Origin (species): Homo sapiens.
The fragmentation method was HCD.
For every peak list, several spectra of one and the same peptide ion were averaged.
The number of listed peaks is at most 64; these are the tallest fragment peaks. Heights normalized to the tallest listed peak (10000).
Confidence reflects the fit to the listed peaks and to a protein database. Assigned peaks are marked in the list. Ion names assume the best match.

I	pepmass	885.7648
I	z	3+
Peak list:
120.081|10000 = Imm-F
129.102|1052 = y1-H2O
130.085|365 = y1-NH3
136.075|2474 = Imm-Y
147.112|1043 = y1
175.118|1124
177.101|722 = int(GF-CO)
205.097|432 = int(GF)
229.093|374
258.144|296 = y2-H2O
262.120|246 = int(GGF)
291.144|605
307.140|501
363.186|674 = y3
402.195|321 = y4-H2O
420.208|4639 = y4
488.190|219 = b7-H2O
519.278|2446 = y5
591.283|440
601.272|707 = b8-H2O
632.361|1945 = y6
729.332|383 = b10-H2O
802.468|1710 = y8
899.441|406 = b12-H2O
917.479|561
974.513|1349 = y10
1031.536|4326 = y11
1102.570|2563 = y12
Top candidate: GGGYGGGLGAGLGGGFGGGFAGGDGLLVGSEK
How sure: 90%
Theoretical neutral mass: 2654.2725 Da | Intensity explained: 91% | Bond coverage: 9 of 31 | Protein's organism: Homo sapiens | Order not shown by the fragments: G1-F20, G23-D24, G25-L26, S30-E31